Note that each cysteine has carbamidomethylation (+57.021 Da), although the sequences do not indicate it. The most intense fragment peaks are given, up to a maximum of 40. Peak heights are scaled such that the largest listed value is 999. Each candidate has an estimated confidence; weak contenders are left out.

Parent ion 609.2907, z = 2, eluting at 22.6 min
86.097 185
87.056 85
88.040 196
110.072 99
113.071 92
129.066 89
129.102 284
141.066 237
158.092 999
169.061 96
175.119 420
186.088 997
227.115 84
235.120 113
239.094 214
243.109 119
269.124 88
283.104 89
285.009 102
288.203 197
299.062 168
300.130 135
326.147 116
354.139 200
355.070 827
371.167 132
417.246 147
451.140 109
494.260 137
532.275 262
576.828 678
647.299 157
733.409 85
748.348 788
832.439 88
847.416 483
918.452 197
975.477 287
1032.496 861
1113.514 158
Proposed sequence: NAGGAVTDDEIR [high]
Mods: none; Mass error: -1.3 ppm; Explained intensity: 66%; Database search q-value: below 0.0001; Protein match: carbonic anhydrase (FRAAL4889, Q0RG59); Residues: 59-70; Measured neutral mass: 1216.567 Da; Order not fixed by the main ion series: N1-A2
Labelled peaks: [(175.119, "y_1 +R"), (288.203, "y_2 +I"), (417.246, "y_3 +E"), (532.275, "y_4 +D"), (647.299, "y_5 +D"), (748.348, "y_6 +T"), (847.416, "y_7 +V"), (918.452, "y_8 +A"), (975.477, "y_9 +G"), (1032.496, "y_10 +G"), (186.088, "b_2 +NA"), (243.109, "b_3 +G"), (300.130, "b_4 +G"), (371.167, "b_5 +A"), (169.061, "b_2-NH3"), (283.104, "b_4-NH3"), (354.139, "b_5-NH3"), (87.056, "a_1"), (158.092, "a_2"), (129.066, "int(AG)"), (86.097, "immonium L/I"), (88.040, "immonium D")]

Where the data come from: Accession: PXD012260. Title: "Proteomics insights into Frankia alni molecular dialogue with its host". The origin of the sample is Frankia alni ACN14a. Sample details: strain: ACN14a. The protein sample was treated with trypsin for digestion. Acquisition was done on Q Exactive.